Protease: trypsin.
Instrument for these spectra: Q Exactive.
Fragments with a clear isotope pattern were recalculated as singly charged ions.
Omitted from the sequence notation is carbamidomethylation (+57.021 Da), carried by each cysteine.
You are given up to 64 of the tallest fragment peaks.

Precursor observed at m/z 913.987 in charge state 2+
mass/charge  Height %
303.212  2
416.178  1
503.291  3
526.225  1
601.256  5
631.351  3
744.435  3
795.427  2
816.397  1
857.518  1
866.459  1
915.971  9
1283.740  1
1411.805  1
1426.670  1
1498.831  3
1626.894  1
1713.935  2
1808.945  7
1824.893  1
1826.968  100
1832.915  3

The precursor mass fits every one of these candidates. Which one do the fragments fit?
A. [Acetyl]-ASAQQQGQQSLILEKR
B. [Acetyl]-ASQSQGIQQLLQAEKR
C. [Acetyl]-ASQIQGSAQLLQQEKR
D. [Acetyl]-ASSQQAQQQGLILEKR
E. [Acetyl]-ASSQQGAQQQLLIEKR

B fits best. A count of matched b and y ions gives 3 for A, 12 for B, 4 for C, 6 for D and 7 for E.

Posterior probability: 99%
Matched peaks:
y2: 303.212
y4: 503.291
y5: 631.351
y6: 744.435
y7: 857.518
y11: 1283.740
y12: 1411.805
y13: 1498.831
y14: 1626.894
y15: 1713.935
b4: 416.178
b6: 601.256
b5-H2O: 526.225
parent: 1826.968